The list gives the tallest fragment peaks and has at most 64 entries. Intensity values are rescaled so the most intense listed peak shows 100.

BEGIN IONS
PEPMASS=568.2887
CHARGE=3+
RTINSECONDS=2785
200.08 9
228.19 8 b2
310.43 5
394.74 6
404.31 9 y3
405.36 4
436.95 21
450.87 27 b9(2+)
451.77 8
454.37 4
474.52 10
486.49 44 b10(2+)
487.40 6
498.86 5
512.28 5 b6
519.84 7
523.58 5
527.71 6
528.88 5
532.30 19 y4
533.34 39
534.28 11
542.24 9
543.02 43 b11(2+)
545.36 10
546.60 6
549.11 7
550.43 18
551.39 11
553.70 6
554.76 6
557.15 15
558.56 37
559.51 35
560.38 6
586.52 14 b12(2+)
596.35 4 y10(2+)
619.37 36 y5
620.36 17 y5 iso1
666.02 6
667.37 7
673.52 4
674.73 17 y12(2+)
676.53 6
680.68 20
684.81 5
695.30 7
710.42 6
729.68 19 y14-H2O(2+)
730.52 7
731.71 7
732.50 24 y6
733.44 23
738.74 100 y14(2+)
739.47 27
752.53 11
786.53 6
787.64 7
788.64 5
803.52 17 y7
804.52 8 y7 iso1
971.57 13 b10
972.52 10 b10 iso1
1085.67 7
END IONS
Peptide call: NIGAGVM(+15.99)QIAISQDNR, 99%
Mods: oxidation on M7 | Calculated monoisotopic mass: 1701.8468 Da | Precursor error: -1.5 ppm | Matched intensity: 48% | From protein: DmX-like protein 2 (Dmxl2, Q8BPN8) | Position in protein: 2988-3003 | Species: Mus musculus | Neutral mass: 1701.844 Da

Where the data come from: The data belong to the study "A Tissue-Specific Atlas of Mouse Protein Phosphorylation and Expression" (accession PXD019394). Source organism: Mus musculus. Experimental condition: run type: fraction series; material: brain; extract: whole proteome, in-gel tryptic digest; fraction: 2. Digest: trypsin. For these measurements the instrument was LTQ Orbitrap and fragmentation was done by CID. Expect fragment mass errors of up to 0.5 m/z.